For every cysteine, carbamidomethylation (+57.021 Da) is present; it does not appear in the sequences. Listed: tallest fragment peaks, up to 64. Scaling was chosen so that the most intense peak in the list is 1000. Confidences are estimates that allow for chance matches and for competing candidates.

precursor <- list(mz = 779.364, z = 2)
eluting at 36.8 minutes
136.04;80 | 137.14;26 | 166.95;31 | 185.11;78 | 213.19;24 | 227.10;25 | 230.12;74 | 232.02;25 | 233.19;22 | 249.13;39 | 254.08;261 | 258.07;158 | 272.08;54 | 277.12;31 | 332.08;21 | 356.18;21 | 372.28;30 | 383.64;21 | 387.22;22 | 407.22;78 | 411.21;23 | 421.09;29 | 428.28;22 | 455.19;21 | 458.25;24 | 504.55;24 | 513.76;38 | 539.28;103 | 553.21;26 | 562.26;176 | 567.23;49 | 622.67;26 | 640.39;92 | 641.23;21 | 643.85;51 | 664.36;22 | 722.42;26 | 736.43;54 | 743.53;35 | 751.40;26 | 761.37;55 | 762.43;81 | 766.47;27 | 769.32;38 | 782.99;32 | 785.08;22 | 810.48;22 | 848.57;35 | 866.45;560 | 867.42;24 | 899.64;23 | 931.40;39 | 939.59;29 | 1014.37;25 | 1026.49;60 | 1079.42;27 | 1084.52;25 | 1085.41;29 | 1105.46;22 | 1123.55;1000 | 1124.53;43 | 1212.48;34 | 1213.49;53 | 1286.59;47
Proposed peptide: ASLYPCPETPQER[Label:13C(6)15N(4)] (very strong)
PTMs: a heavy SILAC label on R13 | Explained intensity: 67% | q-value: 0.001
Peak identities:
ion	m/z
immonium Y	136.04
y(1)	185.11
b(3)-H2O	254.08
b(3)	272.08
a(4)	407.22
y(8)++	513.76
y(4)	539.28
y(9)++	562.26
y(5)	640.39
y(5) M+1	641.23
y(10)++	643.85
a(6)	664.36
y(6)-H2O	751.40
a(7)	761.37
y(6)	769.32
y(7)	866.45
y(7) M+1	867.42
y(8)	1026.49
y(9)-H2O	1105.46
y(9)	1123.55
y(9) M+1	1124.53
y(10)	1286.59

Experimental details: Taxonomy: Homo sapiens. SILAC-labelled HEK293 Flp-In T-REx cells, siRNA knockdown for 72 h, equal lysate amounts mixed, urea lysis, reduction/alkylation, tryptic in-solution digestion; Vanquish Neo UHPLC coupled to Orbitrap Ascend Tribrid. The sample: strain: HEK293 Flp-In T-REx; material: whole cell lysate; medium: SILAC DMEM high glucose with 10% dialyzed FBS; time: 72 h after siRNA transfection; silac mix: TRABD siRNA versus non-targeting siRNA. Protease: trypsin. Instrument and fragmentation method: Orbitrap Ascend, HCD. Fragment masses are of low resolution, good to about 0.5 m/z.